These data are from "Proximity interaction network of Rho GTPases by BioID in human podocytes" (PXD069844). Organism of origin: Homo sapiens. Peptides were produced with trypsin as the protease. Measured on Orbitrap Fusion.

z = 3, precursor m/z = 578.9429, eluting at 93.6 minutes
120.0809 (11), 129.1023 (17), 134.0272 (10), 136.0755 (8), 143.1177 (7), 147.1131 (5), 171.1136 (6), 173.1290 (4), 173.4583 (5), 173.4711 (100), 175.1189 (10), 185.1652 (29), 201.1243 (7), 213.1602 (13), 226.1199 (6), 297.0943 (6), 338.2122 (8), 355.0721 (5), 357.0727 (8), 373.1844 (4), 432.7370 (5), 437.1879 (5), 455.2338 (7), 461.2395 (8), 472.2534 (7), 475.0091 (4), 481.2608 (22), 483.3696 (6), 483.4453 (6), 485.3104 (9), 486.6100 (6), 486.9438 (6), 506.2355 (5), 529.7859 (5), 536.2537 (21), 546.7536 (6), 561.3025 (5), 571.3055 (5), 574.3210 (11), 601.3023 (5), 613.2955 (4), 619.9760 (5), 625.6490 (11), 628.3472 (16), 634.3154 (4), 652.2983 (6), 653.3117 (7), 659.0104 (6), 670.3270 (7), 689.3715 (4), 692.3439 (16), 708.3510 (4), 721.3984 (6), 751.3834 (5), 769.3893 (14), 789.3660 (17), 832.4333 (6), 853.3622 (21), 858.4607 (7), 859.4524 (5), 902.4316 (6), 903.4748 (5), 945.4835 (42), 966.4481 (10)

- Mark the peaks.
  175.1189: y1 +R; 437.1879: y3 +M(ox)D; 536.2537: y4 +V; 692.3439: y6 +GV; 853.3622: y7 +C(cm); 966.4481: y8 +L; 455.2338: b5; 670.3270: b7 +SQ; 769.3893: b8 +V; 373.1844: y3-64; 472.2534: y4-64; 628.3472: y6-64; 789.3660: y7-64; 652.2983: b7-18; 751.3834: b8-18

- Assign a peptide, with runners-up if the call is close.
  1. TAGPQSQVLC(cm)GVVM(ox)DR (prob. 99%)

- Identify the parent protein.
  Alpha-adducin (ADD1, P35611), residues 516 to 531.

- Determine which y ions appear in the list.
  y1, y3, y4, y6, y7 and y8.

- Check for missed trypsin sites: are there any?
  The peptide contains none.

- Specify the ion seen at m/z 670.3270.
  Identity of m/z 670.3270: b7 - the first 7 residues (TAGPQSQ), charge 1+.